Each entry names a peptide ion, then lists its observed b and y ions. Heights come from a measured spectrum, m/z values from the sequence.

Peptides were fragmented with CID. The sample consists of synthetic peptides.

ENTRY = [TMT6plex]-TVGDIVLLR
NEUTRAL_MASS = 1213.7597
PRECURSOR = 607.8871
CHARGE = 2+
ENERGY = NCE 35
613.440 ... 100 [y5] / 602.335 ... 63 [b4] / 814.487 ... 57 [b6] / 927.571 ... 49 [b7] / 715.419 ... 36 [b5] /
884.556 ... 31 [y8] / 785.488 ... 26 [y7] / 1040.655 ... 23 [b8] / 331.218 ... 18 [b1] / 430.286 ... 11 [b2] /
175.119 ... 7 [y1] / 487.308 ... 6 [b3] / 401.287 ... 5 [y3] / 500.355 ... 4 [y4] / 728.466 ... 4 [y6] /
288.203 ... 2 [y2]
END

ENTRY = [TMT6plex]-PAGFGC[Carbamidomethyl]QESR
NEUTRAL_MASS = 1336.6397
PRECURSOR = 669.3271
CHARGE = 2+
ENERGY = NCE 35
1076.503 ... 100 [b8] / 262.151 ... 49 [y2] / 940.394 ... 40 [y8] / 602.350 ... 35 [b4] / 398.260 ... 25 [b2] /
455.282 ... 25 [b3] / 819.402 ... 25 [b6] / 736.304 ... 23 [y6] / 947.461 ... 23 [b7] / 1163.535 ... 23 [b9] /
659.371 ... 19 [b5] / 1011.431 ... 16 [y9] / 883.373 ... 14 [y7] / 519.252 ... 5 [y4] / 679.283 ... 4 [y5] /
327.223 ... 2 [b1]
END

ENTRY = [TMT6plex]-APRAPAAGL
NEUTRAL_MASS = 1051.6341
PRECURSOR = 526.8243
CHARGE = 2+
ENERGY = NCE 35
752.441 ... 100 [y8] / 461.277 ... 50 [b8++] / 301.207 ... 48 [b1] / 432.766 ... 38 [b7++] / 428.250 ... 25 [y5] /
397.248 ... 16 [b6++] / 499.287 ... 14 [y6] / 554.361 ... 14 [b3] / 313.203 ... 10 [b4++] / 625.398 ... 10 [b4] /
864.525 ... 10 [b7] / 398.260 ... 8 [b2] / 793.488 ... 8 [b6] / 189.123 ... 7 [y2] / 921.547 ... 6 [b8] /
260.160 ... 5 [y3] / 361.729 ... 4 [b5++] / 331.198 ... 2 [y4] / 655.389 ... 2 [y7]
END

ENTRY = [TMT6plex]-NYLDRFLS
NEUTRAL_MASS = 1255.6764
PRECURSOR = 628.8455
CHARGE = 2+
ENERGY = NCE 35
576.324 ... 100 [b7++] / 735.387 ... 89 [b4] / 522.303 ... 71 [y4] / 446.248 ... 67 [b5++] / 519.782 ... 32 [b6++] /
507.276 ... 17 [b2] / 913.478 ... 12 [y7] / 344.213 ... 11 [b1] / 750.414 ... 9 [y6] / 637.330 ... 5 [y5] /
1038.557 ... 2 [b6] / 891.489 ... 1 [b5]
END

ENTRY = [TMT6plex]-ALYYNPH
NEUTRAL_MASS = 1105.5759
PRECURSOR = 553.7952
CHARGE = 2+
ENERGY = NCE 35
854.461 ... 100 [b5] / 253.130 ... 25 [y2] / 577.355 ... 19 [b3] / 740.418 ... 18 [b4] / 414.291 ... 5 [b2] /
951.514 ... 3 [b6] / 301.207 ... 2 [b1] / 367.172 ... 2 [y3] / 530.236 ... 2 [y4] / 693.299 ... 1 [y5] /
806.383 ... 1 [y6]
END